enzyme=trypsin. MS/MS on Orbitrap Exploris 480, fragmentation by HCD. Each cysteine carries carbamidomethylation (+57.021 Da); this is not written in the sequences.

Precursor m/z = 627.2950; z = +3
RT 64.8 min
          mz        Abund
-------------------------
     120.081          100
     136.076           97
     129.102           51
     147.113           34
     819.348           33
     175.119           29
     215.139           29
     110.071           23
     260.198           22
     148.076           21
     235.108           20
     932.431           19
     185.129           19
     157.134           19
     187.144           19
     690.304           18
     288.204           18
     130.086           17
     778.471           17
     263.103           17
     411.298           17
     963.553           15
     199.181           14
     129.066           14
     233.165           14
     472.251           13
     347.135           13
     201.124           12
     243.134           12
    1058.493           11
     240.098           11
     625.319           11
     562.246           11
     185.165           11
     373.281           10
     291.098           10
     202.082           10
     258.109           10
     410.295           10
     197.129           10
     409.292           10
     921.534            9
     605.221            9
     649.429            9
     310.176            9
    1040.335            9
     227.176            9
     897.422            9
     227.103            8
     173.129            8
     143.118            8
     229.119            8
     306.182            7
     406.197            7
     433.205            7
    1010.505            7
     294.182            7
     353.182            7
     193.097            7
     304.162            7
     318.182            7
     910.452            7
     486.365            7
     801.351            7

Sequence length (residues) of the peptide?
Number of residues: 16.

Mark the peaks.
175.119 y1, 304.162 y2, 433.205 y3, 562.246 y4, 690.304 y5, 819.348 y6, 932.431 y7, 202.082 b2, 120.081 imm F

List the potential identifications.
1. NSNVSLDAFLEQEEER (confidence 99%)

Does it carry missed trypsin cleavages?
No, none.

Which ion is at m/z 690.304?
m/z 690.304 is labelled y5, which refers to the last 5 residues (QEEER), charge 1+.